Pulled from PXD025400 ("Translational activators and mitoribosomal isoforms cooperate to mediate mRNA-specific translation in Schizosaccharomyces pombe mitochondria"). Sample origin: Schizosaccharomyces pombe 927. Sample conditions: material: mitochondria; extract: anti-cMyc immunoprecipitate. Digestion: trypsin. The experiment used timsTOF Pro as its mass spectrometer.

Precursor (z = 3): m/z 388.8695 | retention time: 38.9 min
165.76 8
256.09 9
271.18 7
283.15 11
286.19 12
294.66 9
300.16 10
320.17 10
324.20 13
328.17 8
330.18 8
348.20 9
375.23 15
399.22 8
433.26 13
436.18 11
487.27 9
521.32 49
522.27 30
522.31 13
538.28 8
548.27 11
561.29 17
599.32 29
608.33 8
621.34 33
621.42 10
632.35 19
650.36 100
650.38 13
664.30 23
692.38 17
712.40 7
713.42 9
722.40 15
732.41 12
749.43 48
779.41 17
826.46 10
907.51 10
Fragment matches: {"y2-NH3": 286.19, "y3-NH3": 433.26, "y4": 521.32, "y10-H2O 2+": 538.28, "y5-H2O": 632.35, "y5": 650.36, "y6-NH3": 732.41, "y6": 749.43, "y8": 907.51}
Possible peptides:
- ADASAVEAFRK - 0.90
Mods: none; Monoisotopic mass: 1163.5935 Da; Precursor mass error: -5.8 ppm; Intensity explained: 40%; Cleavages seen: 4 of 10; Organism: Schizosaccharomyces pombe; Residues whose order the peaks leave open: A1-A3, S4-A5, A8-K11